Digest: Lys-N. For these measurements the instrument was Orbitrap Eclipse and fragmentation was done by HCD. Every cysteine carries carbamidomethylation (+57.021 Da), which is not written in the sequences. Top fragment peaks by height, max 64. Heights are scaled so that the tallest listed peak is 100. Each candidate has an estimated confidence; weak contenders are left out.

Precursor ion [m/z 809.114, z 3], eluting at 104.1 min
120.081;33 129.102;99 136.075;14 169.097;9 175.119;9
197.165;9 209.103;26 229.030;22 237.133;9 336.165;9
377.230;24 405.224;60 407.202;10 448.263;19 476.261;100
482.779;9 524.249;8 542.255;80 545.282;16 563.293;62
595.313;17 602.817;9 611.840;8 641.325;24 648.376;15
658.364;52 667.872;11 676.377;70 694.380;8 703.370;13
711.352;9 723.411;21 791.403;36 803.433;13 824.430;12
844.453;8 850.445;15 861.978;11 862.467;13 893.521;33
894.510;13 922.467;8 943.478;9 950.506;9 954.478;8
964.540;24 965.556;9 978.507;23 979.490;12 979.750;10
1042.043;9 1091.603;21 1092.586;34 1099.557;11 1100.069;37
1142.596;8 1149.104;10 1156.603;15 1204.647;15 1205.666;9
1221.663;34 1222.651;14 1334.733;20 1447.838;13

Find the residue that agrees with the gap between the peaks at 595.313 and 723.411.
Gap of 128.098 observed, consistent with residue mass 128.095 for lysine (K).

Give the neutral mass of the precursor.
The expression (m/z − 1.00728) × 3 evaluates to 2424.320 Da.

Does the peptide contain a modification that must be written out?
No reportable modification.

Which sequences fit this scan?
* KITSCIFQLLQEAGIKTAFTR | 0.99

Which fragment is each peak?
{"imm. F": 120.081, "y1": 175.119, "y3-H2O": 405.224, "y4-H2O": 476.261, "y9++": 482.779, "y5": 595.313, "y11-NH3++": 602.817, "b11-NH3++": 658.364, "y12++": 667.872, "b6": 703.370, "y6": 723.411, "precursor-NH3+++": 803.433, "b7": 850.445, "y15++": 861.978, "y8": 893.521, "a8": 950.506, "y9": 964.540, "b8": 978.507, "y18++": 1042.043, "b9": 1091.603, "y19++": 1092.586, "y20++": 1149.104, "y11-NH3": 1204.647, "y11": 1221.663, "y12": 1334.733, "y13": 1447.838}